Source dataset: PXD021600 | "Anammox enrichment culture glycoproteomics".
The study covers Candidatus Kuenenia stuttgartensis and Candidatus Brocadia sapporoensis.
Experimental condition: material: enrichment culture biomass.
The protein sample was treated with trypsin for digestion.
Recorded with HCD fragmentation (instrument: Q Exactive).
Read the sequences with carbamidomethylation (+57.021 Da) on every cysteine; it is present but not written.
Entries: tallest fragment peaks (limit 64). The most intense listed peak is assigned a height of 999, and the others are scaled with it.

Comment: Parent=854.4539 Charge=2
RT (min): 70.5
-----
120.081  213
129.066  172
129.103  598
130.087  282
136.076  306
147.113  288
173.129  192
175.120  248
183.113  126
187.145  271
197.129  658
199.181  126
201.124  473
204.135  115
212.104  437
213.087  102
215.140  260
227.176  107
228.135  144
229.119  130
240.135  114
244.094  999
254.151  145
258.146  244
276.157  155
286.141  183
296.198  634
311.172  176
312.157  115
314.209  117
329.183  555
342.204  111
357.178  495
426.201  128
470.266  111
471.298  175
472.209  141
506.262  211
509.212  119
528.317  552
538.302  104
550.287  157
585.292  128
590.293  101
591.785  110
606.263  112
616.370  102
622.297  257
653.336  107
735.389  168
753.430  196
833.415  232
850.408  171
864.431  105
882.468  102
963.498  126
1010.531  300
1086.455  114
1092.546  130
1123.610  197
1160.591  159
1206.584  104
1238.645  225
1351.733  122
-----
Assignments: 147.113 -> y(1); 276.157 -> y(2); 616.370 -> y(5); 753.430 -> y(6); 882.468 -> y(7); 1010.531 -> y(9); 1123.610 -> y(10); 1238.645 -> y(11); 1351.733 -> y(12); 129.066 -> b(2); 244.094 -> b(3); 357.178 -> b(4); 470.266 -> b(5); 585.292 -> b(6); 1092.546 -> b(11); 1206.584 -> b(12); 129.103 -> y(1)-H2O; 130.087 -> y(1)-NH3; 258.146 -> y(2)-H2O; 329.183 -> a(4); 286.141 -> int(GDI); 342.204 -> int(DIL)
Match: AGDILDLGAEHNIIEK, probability 99%
Modifications: none | Formula: C74H122N20O26 | Calculated monoisotopic mass: 1706.8839 Da | Precursor mass error: +5.5 ppm | Cleavages seen: 12 of 15 | Protein: Protein RecA (recA, Q1PYI7) | Protein's organism: Kuenenia stuttgartiensis